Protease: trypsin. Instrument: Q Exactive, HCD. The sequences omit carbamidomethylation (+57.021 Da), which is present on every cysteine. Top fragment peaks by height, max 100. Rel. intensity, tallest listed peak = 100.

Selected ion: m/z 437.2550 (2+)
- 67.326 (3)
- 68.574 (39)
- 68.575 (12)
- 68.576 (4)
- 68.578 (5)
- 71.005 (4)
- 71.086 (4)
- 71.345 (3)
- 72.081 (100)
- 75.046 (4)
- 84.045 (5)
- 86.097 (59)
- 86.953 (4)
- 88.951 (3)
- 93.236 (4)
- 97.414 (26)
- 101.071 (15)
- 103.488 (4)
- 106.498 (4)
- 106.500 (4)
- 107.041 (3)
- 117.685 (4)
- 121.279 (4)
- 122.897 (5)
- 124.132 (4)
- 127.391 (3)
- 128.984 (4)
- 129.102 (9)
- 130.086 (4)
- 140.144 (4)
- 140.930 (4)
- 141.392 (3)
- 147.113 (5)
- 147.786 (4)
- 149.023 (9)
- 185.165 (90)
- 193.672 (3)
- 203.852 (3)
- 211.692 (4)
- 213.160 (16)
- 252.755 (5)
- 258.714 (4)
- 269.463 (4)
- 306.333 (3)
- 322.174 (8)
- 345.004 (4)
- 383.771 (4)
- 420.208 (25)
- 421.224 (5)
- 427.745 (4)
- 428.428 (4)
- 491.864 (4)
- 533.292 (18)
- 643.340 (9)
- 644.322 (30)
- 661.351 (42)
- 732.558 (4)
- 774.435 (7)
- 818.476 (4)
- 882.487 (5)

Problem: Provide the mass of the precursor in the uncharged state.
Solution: Neutral mass = 2 × (m/z − 1.00728) = 872.495 Da.

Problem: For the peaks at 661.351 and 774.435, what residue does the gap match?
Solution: The two peaks differ by 113.084; this matches leucine or isoleucine (L/I), residue mass 113.084.

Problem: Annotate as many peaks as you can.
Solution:
y1 147.113
y4 420.208
y5 533.292
y6 661.351
y7 774.435
b2 213.160
y1-H2O 129.102
y1-NH3 130.086
y6-H2O 643.340
y6-NH3 644.322
y6-H2O^2 322.174
a2 185.165
Imm-V 72.081
Imm-E-H2O 84.045
Imm-L/I 86.097
Imm-Q 101.071

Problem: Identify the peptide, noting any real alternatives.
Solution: VLQISGEK (confidence 99%)

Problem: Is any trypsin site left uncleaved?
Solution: Count: 0.